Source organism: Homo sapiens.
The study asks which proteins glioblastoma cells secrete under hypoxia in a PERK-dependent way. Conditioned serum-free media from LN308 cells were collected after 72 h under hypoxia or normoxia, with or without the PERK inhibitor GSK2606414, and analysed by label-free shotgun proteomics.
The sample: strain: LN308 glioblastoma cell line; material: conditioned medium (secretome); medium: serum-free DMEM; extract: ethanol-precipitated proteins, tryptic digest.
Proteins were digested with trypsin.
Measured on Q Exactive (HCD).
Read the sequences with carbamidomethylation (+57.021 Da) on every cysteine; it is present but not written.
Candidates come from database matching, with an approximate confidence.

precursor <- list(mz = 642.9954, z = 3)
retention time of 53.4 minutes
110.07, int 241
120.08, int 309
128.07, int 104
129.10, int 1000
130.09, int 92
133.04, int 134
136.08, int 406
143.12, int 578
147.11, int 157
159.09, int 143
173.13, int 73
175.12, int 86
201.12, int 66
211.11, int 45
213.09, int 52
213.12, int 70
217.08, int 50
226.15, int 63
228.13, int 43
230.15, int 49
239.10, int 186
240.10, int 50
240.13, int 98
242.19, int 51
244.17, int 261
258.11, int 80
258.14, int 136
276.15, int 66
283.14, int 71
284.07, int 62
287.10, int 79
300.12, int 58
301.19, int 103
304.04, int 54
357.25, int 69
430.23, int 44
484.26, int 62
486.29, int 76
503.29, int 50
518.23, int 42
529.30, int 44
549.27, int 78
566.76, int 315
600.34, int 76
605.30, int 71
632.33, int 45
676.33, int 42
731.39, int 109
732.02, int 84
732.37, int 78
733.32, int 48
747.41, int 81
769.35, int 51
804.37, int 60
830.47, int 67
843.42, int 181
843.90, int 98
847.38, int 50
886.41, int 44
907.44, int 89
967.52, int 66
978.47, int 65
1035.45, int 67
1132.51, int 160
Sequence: IKGCWDSIHVVEVQEK, 0.99
Chemical formula: C85H135N23O26S | Calculated monoisotopic mass: 1925.9669 Da | Taxon: Homo sapiens | Measured neutral mass: 1925.964 Da | Residues whose order the peaks leave open: G3-S7, V13-Q14
Annotation:
110.07, int 241 <H immonium>
120.08, int 309 <unassigned>
128.07, int 104 <unassigned>
129.10, int 1000 <y1-H2O>
130.09, int 92 <y1-NH3>
133.04, int 134 <C(cam) immonium>
136.08, int 406 <unassigned>
143.12, int 578 <unassigned>
147.11, int 157 <y1>
159.09, int 143 <W immonium>
173.13, int 73 <unassigned>
175.12, int 86 <unassigned>
201.12, int 66 <unassigned>
211.11, int 45 <unassigned>
213.09, int 52 <unassigned>
213.12, int 70 <unassigned>
217.08, int 50 <unassigned>
226.15, int 63 <unassigned>
228.13, int 43 <unassigned>
230.15, int 49 <unassigned>
239.10, int 186 <unassigned>
240.10, int 50 <unassigned>
240.13, int 98 <unassigned>
242.19, int 51 <b2>
244.17, int 261 <unassigned>
258.11, int 80 <unassigned>
258.14, int 136 <y2-H2O>
276.15, int 66 <y2>
283.14, int 71 <unassigned>
284.07, int 62 <unassigned>
287.10, int 79 <unassigned>
300.12, int 58 <unassigned>
301.19, int 103 <unassigned>
304.04, int 54 <unassigned>
357.25, int 69 <unassigned>
430.23, int 44 <unassigned>
484.26, int 62 <y8^2+>
486.29, int 76 <unassigned>
503.29, int 50 <y4>
518.23, int 42 <unassigned>
529.30, int 44 <unassigned>
549.27, int 78 <b9^2+>
566.76, int 315 <unassigned>
600.34, int 76 <unassigned>
605.30, int 71 <y15^3+>
632.33, int 45 <y5>
676.33, int 42 <unassigned>
731.39, int 109 <y6>
732.02, int 84 <unassigned>
732.37, int 78 <unassigned>
733.32, int 48 <unassigned>
747.41, int 81 <unassigned>
769.35, int 51 <unassigned>
804.37, int 60 <unassigned>
830.47, int 67 <y7>
843.42, int 181 <y14^2+>
843.90, int 98 <unassigned>
847.38, int 50 <b7>
886.41, int 44 <unassigned>
907.44, int 89 <y15^2+>
967.52, int 66 <y8>
978.47, int 65 <unassigned>
1035.45, int 67 <unassigned>
1132.51, int 160 <unassigned>